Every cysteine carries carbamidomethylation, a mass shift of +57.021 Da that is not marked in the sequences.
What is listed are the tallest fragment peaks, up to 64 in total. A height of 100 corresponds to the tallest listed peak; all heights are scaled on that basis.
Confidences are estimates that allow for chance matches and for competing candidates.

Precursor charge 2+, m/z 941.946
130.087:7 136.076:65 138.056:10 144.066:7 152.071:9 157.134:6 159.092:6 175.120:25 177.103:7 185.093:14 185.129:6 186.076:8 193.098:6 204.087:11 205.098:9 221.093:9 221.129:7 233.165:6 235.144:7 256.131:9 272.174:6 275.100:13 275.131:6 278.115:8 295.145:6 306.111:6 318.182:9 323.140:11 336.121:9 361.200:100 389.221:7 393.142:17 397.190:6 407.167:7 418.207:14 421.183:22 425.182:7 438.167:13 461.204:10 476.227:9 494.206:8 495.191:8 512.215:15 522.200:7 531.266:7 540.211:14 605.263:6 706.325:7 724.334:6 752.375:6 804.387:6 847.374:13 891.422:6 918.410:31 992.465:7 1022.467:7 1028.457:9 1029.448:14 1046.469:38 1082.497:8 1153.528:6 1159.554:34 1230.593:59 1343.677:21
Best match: DGYGFIAIQANQEDWR (almost certain)
Mods: none
Formula: C84H119N23O27
Calculated mass: 1881.8646 Da
Intensity explained: 66%
Bonds covered: 11 of 15
Protein match: Glutamate synthase (NADPH) large chain (KsCSTR_11170, Q1PYI0)
Position in protein: 183-198
Taxon: Kuenenia stuttgartiensis
Neutral mass: 1881.877 Da
Residues whose order the peaks leave open: D1-Y3, N11-E13
Assigned peaks:
130.087 7 unknown
136.076 65 imm Y
138.056 10 unknown
144.066 7 unknown
152.071 9 unknown
157.134 6 internal-IA-CO
159.092 6 imm W
175.120 25 y1
177.103 7 internal-GF-CO
185.093 14 unknown
185.129 6 internal-IA
186.076 8 unknown
193.098 6 internal-GY-CO
204.087 11 unknown
205.098 9 internal-GF
221.093 9 internal-GY
221.129 7 unknown
233.165 6 unknown
235.144 7 unknown
256.131 9 unknown
272.174 6 unknown
275.100 13 unknown
275.131 6 unknown
278.115 8 internal-GYG
295.145 6 unknown
306.111 6 unknown
318.182 9 internal-GFI
323.140 11 unknown
336.121 9 b3
361.200 100 y2
389.221 7 internal-GFIA
393.142 17 b4
397.190 6 unknown
407.167 7 unknown
418.207 14 unknown
421.183 22 unknown
425.182 7 internal-GYGF
438.167 13 unknown
461.204 10 unknown
476.227 9 y3
494.206 8 unknown
495.191 8 unknown
512.215 15 a5
522.200 7 b5-H2O
531.266 7 unknown
540.211 14 b5
605.263 6 unknown
706.325 7 b7-H2O
724.334 6 b7
752.375 6 unknown
804.387 6 unknown
847.374 13 y6
891.422 6 unknown
918.410 31 y7
992.465 7 unknown
1022.467 7 unknown
1028.457 9 y8-H2O
1029.448 14 y8-NH3
1046.469 38 y8
1082.497 8 unknown
1153.528 6 unknown
1159.554 34 y9
1230.593 59 y10
1343.677 21 y11

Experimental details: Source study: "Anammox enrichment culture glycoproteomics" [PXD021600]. The study covers Candidatus Kuenenia stuttgartensis and Candidatus Brocadia sapporoensis. Recorded for this sample: material: enrichment culture biomass. The protease used was trypsin. Data were collected with HCD fragmentation on Q Exactive.